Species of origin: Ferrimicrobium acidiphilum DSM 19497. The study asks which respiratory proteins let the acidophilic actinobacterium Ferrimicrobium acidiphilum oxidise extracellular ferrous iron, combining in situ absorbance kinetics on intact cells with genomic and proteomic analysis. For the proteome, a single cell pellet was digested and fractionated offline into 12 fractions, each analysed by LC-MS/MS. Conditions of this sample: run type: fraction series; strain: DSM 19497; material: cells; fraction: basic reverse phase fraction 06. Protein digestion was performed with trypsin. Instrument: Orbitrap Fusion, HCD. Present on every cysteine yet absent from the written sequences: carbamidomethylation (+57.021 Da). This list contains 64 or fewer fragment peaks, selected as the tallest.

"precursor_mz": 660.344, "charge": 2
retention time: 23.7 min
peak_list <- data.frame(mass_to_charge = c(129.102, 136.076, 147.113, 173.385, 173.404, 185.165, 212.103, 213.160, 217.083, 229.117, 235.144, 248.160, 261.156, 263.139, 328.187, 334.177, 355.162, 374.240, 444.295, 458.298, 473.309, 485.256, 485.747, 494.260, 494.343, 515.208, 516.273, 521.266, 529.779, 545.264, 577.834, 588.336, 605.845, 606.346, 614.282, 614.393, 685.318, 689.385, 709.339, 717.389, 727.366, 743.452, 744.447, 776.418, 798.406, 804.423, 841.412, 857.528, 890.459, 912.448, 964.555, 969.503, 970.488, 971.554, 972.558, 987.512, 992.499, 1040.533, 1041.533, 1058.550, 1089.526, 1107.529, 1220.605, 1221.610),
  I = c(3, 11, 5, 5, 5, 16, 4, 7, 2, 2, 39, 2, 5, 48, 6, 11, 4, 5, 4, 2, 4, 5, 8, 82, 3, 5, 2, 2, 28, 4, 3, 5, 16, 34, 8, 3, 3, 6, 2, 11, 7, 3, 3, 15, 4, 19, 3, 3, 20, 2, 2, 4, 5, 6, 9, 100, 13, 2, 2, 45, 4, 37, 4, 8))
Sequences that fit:
- VLDTSSGTDAVVR	0.99
Modified residues: none
Chemical formula: C54H94N16O22
Theoretical neutral mass: 1318.6729 Da
Share of listed intensity explained: 17%
Bond coverage: 6 of 12
From protein: Citramalate synthase (leuA2, A0A0D8FW24)
Location: 428-440
Neutral mass: 1318.673 Da
Order not fixed by the main ion series: T4-S5, G7-D9, A10-R13
Peak annotations:
185.165 → a2
213.160 → b2
328.187 → b3
444.295 → y4
516.273 → b5
545.264 → y11-H2O 2+
717.389 → y7
804.423 → y8
992.499 → y10
1089.526 → y11-H2O
1107.529 → y11
1220.605 → y12